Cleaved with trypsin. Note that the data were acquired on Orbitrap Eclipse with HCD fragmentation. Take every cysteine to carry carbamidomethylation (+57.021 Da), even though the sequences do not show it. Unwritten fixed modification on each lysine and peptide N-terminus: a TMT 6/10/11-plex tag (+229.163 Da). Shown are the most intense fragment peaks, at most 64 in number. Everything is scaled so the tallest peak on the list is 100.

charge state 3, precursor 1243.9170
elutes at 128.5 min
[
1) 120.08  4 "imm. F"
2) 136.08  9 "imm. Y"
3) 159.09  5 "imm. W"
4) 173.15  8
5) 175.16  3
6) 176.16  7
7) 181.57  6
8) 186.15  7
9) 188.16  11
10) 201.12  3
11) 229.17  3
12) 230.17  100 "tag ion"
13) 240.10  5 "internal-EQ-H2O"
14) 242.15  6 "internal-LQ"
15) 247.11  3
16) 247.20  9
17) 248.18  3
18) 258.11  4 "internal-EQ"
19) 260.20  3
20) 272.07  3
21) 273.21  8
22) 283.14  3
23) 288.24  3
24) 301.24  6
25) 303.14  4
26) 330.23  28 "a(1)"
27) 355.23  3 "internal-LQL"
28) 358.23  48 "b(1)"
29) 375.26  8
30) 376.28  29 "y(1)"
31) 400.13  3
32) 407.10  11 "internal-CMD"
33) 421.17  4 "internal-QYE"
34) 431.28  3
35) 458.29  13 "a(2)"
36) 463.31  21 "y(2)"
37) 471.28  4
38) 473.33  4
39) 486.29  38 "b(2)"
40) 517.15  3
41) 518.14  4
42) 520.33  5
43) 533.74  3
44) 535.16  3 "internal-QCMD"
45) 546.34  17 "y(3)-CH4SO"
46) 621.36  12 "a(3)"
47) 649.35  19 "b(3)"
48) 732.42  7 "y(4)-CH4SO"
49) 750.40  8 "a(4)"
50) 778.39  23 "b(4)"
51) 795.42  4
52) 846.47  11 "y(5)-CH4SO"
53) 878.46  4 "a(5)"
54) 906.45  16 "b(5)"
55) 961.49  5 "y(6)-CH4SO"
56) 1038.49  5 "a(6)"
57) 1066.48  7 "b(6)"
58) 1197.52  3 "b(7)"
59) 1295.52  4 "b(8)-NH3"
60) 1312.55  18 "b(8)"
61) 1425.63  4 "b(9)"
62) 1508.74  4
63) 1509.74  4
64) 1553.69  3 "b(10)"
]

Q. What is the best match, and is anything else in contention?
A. QQYEQCMDLQLFYRDTEQVDNWM[+15.9949]SK [high]

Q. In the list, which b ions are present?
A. b1, b2, b3, b4, b5, b6, b7, b8, b9 and b10.

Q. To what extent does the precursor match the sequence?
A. The theoretical value, m/z 1243.9178, yields a relative error of -0.6 ppm.

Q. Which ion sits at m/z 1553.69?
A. Ion b(10) is the peak at m/z 1553.69: the first 10 residues (QQYEQCMDLQ), charge 1+.